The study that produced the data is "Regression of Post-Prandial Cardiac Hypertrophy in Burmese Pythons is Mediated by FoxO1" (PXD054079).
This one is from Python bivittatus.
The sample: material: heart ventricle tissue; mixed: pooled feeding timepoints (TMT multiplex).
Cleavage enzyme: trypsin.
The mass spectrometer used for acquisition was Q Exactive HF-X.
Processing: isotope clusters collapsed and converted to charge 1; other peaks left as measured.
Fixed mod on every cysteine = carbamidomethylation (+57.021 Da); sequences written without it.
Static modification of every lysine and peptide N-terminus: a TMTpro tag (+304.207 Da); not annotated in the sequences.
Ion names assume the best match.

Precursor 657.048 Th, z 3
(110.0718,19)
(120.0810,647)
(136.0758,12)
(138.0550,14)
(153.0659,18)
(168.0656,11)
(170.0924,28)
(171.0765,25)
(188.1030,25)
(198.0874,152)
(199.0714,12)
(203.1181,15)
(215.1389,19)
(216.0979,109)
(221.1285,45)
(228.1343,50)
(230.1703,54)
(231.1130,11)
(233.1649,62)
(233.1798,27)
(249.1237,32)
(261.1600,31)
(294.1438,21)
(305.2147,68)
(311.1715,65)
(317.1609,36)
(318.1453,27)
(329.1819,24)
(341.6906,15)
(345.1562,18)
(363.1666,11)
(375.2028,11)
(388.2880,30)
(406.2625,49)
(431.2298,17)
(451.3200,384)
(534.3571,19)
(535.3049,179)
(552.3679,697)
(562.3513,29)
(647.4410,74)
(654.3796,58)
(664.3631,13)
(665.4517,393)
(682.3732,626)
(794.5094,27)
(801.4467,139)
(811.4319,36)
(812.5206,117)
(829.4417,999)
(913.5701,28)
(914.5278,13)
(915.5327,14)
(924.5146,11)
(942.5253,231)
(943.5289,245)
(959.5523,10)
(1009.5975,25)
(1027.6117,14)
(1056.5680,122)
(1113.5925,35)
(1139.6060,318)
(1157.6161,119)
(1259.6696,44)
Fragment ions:
y1 451.3200
y2 552.3679
y3 665.4517
y4 812.5206
y5 913.5701
y6 1027.6117
b1 406.2625
b2 535.3049
b3 682.3732
b4 829.4417
b5 942.5253
b6 1056.5680
b7 1157.6161
y2-H2O 534.3571
y3-H2O 647.4410
y4-H2O 794.5094
y6-H2O 1009.5975
b3-H2O 664.3631
b4-H2O 811.4319
b5-H2O 924.5146
b7-H2O 1139.6060
a3 654.3796
a4 801.4467
a5 914.5278
internal-NT-CO 188.1030
internal-NT-H2O 198.0874
internal-LT 215.1389
internal-NT 216.0979
internal-TF-CO 221.1285
internal-LN 228.1343
internal-TF-H2O 231.1130
internal-FL-CO 233.1649
internal-TF 249.1237
internal-FL 261.1600
internal-LNT-H2O 311.1715
internal-LNT 329.1819
internal-NTF-H2O 345.1562
internal-NTF 363.1666
internal-FLN 375.2028
immonium F 120.0810
cleaved tag 305.2147
a5 13C 915.5327
b5 13C 943.5289
Best hit: TEFFLNTFLTK
Confidence in the match: 0.99
PTMs: only the fixed ones | Monoisotopic mass: 1968.1217 Da | Bonds covered: 10 of 10 | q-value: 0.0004 | Protein's organism: Python bivittatus | Neutral mass: 1968.122 Da